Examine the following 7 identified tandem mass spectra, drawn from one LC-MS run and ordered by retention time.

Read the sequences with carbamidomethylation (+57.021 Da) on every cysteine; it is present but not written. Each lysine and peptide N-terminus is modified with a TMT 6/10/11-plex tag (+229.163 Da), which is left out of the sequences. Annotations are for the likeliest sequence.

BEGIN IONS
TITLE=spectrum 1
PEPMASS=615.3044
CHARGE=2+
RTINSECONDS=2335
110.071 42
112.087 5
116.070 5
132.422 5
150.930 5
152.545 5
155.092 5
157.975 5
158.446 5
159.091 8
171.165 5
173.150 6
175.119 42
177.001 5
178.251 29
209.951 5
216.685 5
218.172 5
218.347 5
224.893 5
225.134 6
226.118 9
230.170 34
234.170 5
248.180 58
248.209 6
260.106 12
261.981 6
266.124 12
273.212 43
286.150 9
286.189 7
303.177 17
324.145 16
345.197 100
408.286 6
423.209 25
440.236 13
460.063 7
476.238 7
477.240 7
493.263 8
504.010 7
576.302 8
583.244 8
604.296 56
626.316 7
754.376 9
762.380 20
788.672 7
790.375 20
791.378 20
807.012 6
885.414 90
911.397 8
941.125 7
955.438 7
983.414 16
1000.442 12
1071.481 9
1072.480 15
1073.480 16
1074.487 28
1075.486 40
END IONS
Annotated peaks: 175.119 = y1 +R; 303.177 = y2 +Q; 440.236 = y3 +H; 626.316 = y4 +W; 754.376 = y5 +Q; 885.414 = y6 +M; 345.197 = b1 +D; 476.238 = b2 +M; 604.296 = b3 +Q; 790.375 = b4 +W; 286.150 = y2-NH3; 423.209 = y3-NH3; 576.302 = a3; 762.380 = a4; 260.106 = int MQ; 266.124 = int HQ; 324.145 = int WH; 583.244 = int MQWH; 110.071 = imm H; 112.087 = imm R-NH3; 159.091 = imm W; 230.170 = intact tag; 791.378 = b4 isotope
Sequence: DMQWHQR
ID confidence: near certain
Molecular formula: C50[13C]4H81N16[15N]O14S; Precursor mass error: -2.6 ppm; Backbone bonds with an ion: 6 of 6

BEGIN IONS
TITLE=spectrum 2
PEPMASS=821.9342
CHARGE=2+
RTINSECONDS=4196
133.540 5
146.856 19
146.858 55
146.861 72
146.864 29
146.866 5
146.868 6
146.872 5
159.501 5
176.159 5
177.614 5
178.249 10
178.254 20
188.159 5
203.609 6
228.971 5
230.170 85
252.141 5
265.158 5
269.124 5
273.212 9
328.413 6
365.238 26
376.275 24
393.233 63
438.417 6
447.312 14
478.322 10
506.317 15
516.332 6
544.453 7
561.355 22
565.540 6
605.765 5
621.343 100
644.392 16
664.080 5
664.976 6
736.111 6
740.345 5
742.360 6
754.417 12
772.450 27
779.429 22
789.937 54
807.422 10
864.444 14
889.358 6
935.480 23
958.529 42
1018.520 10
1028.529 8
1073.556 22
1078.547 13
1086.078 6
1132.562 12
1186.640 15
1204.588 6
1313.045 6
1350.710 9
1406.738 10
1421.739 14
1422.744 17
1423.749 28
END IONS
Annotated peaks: 376.275 = y1 +K; 447.312 = y2 +A; 561.355 = y3 +N; 779.429 = y5 +AM(ox); 393.233 = b1 +Y; 506.317 = b2 +L; 621.343 = b3 +D; 807.422 = b4 +W; 864.444 = b5 +G; 935.480 = b6 +A; 644.392 = y4-CH4SO; 772.450 = y6-CH4SO; 958.529 = y7-CH4SO; 1073.556 = y8-CH4SO; 1186.640 = y9-CH4SO; 1018.520 = b7-CH4SO; 1132.562 = b8-CH4SO; 365.238 = a1; 478.322 = a2; 789.937 = prec-CH4SO²⁺; 230.170 = intact tag
Sequence: YLDWGAM(ox)NAK
ID confidence: near certain
Molecular formula: C69[13C]8H117N15[15N]2O20S; Precursor mass error: -3.2 ppm; Backbone bonds with an ion: 9 of 9

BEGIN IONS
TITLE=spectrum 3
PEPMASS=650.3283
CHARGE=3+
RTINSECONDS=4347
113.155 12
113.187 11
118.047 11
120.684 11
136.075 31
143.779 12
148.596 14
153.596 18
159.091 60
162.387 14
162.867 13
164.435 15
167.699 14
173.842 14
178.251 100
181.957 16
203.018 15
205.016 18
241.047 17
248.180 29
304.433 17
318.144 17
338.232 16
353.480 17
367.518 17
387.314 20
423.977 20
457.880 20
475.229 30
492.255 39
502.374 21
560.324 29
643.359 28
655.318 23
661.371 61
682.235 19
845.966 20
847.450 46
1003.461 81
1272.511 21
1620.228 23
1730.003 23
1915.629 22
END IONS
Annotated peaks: 492.255 = y4; 655.318 = y5 +Y; 1003.461 = y8 +GYQ; 560.324 = b4; 661.371 = b5 +T; 847.450 = b6 +W; 475.229 = y4-NH3; 643.359 = b5-H2O; 318.144 = int YPG; 136.075 = imm Y; 159.091 = imm W
Sequence: VSSGTWVGYQYPGYR
ID confidence: very likely
Molecular formula: C88[13C]4H130N21[15N]O25; Precursor mass error: -2.6 ppm; Backbone bonds with an ion: 6 of 14

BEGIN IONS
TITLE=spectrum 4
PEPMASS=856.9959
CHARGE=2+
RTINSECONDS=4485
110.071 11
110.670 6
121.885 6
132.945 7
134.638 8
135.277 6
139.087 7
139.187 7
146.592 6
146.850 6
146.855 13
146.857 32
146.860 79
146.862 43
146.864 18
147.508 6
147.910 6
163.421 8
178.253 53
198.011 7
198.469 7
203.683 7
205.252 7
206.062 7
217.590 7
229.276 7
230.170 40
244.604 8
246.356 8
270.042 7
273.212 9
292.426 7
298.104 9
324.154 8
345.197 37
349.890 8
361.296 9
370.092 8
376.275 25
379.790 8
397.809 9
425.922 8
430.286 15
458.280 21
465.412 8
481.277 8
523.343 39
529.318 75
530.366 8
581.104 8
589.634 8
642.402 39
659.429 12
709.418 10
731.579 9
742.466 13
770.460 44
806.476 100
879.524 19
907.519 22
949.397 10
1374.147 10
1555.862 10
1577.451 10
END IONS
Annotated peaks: 376.275 = y1 +K; 523.343 = y2 +F; 709.418 = y3 +W; 806.476 = y4 +P; 345.197 = b1 +D; 458.280 = b2 +I; 529.318 = b3 +A; 642.402 = b4 +I; 770.460 = b5 +Q; 907.519 = b6 +H; 430.286 = a2; 742.466 = a5; 879.524 = a6; 110.071 = imm H; 230.170 = intact tag
Sequence: DIAIQHPWFK
ID confidence: near certain
Molecular formula: C77[13C]8H127N17[15N]2O18; Precursor mass error: -2.5 ppm; Backbone bonds with an ion: 9 of 9

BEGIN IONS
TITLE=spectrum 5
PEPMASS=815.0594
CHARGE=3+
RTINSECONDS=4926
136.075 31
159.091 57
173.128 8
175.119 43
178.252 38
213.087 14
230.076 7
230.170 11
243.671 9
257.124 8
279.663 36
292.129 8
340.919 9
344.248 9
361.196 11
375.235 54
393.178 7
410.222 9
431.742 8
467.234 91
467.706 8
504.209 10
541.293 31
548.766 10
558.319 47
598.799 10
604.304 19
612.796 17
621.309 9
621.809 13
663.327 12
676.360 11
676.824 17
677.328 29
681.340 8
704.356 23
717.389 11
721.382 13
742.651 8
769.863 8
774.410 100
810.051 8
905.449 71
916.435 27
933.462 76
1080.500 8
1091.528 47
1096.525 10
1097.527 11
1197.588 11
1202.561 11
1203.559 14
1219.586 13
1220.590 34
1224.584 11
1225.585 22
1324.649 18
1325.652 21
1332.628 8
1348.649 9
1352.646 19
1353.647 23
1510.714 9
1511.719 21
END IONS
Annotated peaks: 175.119 = y1 +R; 375.235 = y3 +SI; 604.304 = y5 +ND; 717.389 = y6 +L; 774.410 = y7 +G; 905.449 = y8 +M; 1091.528 = y9 +W; 1219.586 = y10 +Q; 1510.714 = y12 +YQ; 558.319 = b3 +RGD; 279.663 = b3²⁺; 721.382 = b4 +Y; 361.196 = b4²⁺; 933.462 = b6 +PD; 467.234 = b6²⁺; 1096.525 = b7 +Y; 548.766 = b7²⁺; 1224.584 = b8 +Q; 612.796 = b8²⁺; 1352.646 = b9 +Q; 676.824 = b9²⁺; 769.863 = b10²⁺ +W; 1202.561 = y10-NH3; 541.293 = b3-NH3; 704.356 = b4-NH3; 916.435 = b6-NH3; 1324.649 = a9; 213.087 = int PD; 230.076 = int ND; 257.124 = int QQ; 292.129 = int YQ; 504.209 = int PDYQ; 136.075 = imm Y; 159.091 = imm W; 230.170 = intact tag; 1097.527 = b7 isotope; 1203.559 = y10-NH3 isotope; 1325.652 = a9 isotope; 1353.647 = b9 isotope
Sequence: RGDYPDYQQWMGLNDSIR
ID confidence: near certain
Molecular formula: C104[13C]4H160N29[15N]O33S; Precursor mass error: -1.0 ppm; Backbone bonds with an ion: 12 of 17

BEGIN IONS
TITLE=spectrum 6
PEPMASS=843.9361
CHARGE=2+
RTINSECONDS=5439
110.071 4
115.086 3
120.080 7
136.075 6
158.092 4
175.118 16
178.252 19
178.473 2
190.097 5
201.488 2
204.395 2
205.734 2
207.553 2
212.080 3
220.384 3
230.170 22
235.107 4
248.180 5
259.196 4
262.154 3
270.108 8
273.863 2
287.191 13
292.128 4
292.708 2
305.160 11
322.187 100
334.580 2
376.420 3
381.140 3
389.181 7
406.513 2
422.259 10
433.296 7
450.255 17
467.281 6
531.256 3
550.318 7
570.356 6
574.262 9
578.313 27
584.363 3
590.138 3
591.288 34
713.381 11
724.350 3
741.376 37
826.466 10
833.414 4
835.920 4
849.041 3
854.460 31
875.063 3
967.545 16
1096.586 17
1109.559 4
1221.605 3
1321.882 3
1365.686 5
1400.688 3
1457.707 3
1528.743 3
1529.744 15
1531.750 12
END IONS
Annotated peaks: 175.118 = y1 +R; 322.187 = y2 +F; 591.288 = y5 +PGD; 833.414 = y7 +LE; 1109.559 = y9 +YL; 1400.688 = y11 +YQ; 287.191 = b1 +G; 450.255 = b2 +Y; 578.313 = b3 +Q; 741.376 = b4 +Y; 854.460 = b5 +L; 967.545 = b6 +L; 1096.586 = b7 +E; 1365.686 = b10 +PGD; 158.092 = y1-NH3; 305.160 = y2-NH3; 574.262 = y5-NH3; 724.350 = b4-NH3; 259.196 = a1; 422.259 = a2; 550.318 = a3; 713.381 = a4; 826.466 = a5; 270.108 = int PGD; 292.128 = int YQ; 120.080 = imm F; 136.075 = imm Y; 230.170 = intact tag
Sequence: GYQYLLEPGDFR
ID confidence: near certain
Molecular formula: C76[13C]4H116N17[15N]O22; Precursor mass error: -2.3 ppm; Backbone bonds with an ion: 9 of 11

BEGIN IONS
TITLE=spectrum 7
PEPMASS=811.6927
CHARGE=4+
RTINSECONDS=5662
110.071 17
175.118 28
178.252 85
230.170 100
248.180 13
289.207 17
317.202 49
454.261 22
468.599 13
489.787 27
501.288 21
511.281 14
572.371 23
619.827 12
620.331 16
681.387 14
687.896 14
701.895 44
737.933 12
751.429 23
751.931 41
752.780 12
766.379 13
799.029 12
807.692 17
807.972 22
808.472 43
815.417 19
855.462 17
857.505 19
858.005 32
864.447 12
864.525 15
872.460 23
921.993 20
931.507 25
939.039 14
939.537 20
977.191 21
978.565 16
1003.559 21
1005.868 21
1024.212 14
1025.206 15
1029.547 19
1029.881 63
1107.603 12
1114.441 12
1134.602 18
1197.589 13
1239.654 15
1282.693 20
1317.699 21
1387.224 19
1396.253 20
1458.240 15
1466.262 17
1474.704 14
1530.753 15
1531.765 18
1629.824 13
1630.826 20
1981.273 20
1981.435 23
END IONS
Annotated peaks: 175.118 = y1 +R; 864.525 = y5; 978.565 = y6 +N; 489.787 = y6²⁺; 1107.603 = y7 +E; 619.827 = y8²⁺ +M; 1530.753 = y10 +YE; 1629.824 = y11 +V; 815.417 = y11²⁺; 317.202 = b1 +S; 454.261 = b2 +H; 511.281 = b3 +G; 681.387 = b5 +GL; 701.895 = b10²⁺; 751.429 = b11²⁺ +V; 501.288 = b11³⁺; 807.972 = b12²⁺ +I; 857.505 = b13²⁺ +V; 939.039 = b14²⁺ +Y; 1003.559 = b15²⁺ +E; 572.371 = y3-NH3; 864.447 = b8-H2O; 289.207 = a1; 110.071 = imm H; 230.170 = intact tag; 620.331 = y8²⁺ isotope; 751.931 = b11²⁺ isotope; 858.005 = b13²⁺ isotope; 939.537 = b14²⁺ isotope; 1531.765 = y10 isotope; 1630.826 = y11 isotope
Sequence: SHGGLGGSYKVIVYEMENFQGKR
ID confidence: near certain
Molecular formula: C137[13C]12H234N35[15N]3O40S; Precursor mass error: -1.9 ppm; Backbone bonds with an ion: 14 of 22

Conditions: Species listed for the study: Homo sapiens and Bos taurus. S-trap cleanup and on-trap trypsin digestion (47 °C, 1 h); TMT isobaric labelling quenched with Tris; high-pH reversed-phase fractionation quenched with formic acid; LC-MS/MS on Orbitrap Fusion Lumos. Digest: trypsin. Mass spectrometer Orbitrap Fusion Lumos, fragmentation HCD.